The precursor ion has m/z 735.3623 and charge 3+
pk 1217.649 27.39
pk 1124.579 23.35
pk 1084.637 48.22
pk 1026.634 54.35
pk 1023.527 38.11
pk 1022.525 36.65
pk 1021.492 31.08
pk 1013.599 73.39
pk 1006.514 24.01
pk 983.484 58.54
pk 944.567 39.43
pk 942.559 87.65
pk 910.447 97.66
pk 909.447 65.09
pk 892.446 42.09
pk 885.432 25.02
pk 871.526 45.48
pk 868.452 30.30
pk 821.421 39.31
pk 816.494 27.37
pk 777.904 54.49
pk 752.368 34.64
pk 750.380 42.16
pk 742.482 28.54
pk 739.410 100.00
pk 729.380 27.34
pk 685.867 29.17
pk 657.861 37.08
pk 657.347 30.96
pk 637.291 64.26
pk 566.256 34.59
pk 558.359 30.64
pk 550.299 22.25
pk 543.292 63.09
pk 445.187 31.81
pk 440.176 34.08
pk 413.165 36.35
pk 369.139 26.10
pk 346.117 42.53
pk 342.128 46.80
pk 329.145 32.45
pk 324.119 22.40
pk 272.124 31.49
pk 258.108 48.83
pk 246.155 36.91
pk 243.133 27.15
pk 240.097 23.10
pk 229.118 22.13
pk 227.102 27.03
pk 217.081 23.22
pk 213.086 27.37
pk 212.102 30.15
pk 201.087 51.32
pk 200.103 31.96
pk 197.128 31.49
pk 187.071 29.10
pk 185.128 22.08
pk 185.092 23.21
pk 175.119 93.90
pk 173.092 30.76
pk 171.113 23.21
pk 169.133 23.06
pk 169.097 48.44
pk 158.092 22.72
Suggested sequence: VAEGTLQADVAQEAALAEFDR 0.90
Modified residues: none
Bond coverage: 9 of 20
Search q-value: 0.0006
From protein: ATPase, AFG1 family (SPO3819, Q5LLV2)
Protein positions: 12-32
Species: Ruegeria pomeroyi
Observed mass: 2203.065 Da
Order not shown by the fragments: V1-A2, E3-D9, V10-Q12, E18-D20
Assigned peaks: 175.119 [y_1 +R] | 566.256 [y_4 +EFD] | 637.291 [y_5 +A] | 750.380 [y_6 +L] | 821.421 [y_7 +A] | 892.446 [y_8 +A] | 1021.492 [y_9 +E] | 171.113 [b_2 +VA] | 885.432 [b_9] | 158.092 [y_1-NH3]
Another precursor seems to contribute: EGAEAAAEALGALGIK, charge 2, m/z 735.89; its peaks: 187.071 [b_2] | 258.108 [b_3] | 558.359 [y_6] | 742.482 [y_8] | 871.526 [y_9] | 942.559 [y_10] | 1013.599 [y_11] | 1084.637 [y_12]

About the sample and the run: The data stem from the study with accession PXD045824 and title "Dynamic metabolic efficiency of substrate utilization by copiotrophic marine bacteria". Organisms in this study: Alteromonas macleodii and Ruegeria pomeroyi DSS-3. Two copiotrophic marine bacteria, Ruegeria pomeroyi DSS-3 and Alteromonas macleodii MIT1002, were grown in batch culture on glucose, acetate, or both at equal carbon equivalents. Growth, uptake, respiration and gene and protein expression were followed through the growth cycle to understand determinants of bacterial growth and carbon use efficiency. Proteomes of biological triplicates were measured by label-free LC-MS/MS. Experimental condition: strain: DSS-3; material: cells; medium: acetate. Enzyme: trypsin. Instrument for these spectra: Orbitrap Fusion.